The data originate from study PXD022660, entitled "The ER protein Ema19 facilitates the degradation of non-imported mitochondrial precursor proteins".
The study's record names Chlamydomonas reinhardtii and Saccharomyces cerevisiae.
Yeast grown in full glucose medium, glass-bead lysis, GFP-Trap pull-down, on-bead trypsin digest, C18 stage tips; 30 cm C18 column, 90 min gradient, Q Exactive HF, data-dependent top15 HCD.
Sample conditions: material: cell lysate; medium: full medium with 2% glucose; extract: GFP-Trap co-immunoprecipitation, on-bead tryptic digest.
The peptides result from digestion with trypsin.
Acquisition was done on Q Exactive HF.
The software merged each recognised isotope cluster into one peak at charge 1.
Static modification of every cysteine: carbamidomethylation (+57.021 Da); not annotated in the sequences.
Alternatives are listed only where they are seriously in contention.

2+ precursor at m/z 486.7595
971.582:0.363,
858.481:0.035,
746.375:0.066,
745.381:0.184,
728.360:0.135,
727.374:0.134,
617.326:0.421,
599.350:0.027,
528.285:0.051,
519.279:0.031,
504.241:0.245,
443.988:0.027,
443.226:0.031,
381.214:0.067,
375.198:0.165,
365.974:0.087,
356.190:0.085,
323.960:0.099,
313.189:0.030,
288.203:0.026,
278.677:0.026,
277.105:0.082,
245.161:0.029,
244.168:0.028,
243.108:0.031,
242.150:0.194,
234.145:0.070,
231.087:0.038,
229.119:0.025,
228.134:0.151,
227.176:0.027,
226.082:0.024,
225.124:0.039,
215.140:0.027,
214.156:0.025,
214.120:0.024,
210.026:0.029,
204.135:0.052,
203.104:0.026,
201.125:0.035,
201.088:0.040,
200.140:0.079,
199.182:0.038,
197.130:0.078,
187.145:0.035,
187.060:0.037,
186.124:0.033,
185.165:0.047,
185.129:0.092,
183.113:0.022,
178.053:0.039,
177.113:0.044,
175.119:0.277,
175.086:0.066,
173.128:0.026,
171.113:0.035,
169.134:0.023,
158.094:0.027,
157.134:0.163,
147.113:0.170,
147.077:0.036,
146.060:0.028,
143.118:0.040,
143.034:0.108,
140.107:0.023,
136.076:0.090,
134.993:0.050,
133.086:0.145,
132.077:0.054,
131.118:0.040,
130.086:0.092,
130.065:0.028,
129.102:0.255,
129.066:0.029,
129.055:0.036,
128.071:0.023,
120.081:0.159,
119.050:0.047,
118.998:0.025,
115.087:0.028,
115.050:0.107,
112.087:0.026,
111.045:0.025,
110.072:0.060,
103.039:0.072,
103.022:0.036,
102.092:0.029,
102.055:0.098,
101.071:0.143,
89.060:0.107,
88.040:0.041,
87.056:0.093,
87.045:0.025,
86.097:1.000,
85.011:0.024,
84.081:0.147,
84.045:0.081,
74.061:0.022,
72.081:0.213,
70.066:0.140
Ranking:
  (carb)-ALQLEAER: 85%
Theoretical neutral mass: 971.5036 Da
Share of listed intensity explained: 41%
Fragment matches:
86.097,imm L/I
617.326,y5
175.119,y1
504.241,y4
745.381,y6
375.198,y3
228.134,b2
101.071,imm Q
728.360,y6-NH3
727.374,y6-H2O
115.050,b1
102.055,imm E
87.056,a1
356.190,b3
84.045,imm E-H2O
200.140,a2
858.481,y7
158.094,y1-NH3
112.087,imm R-NH3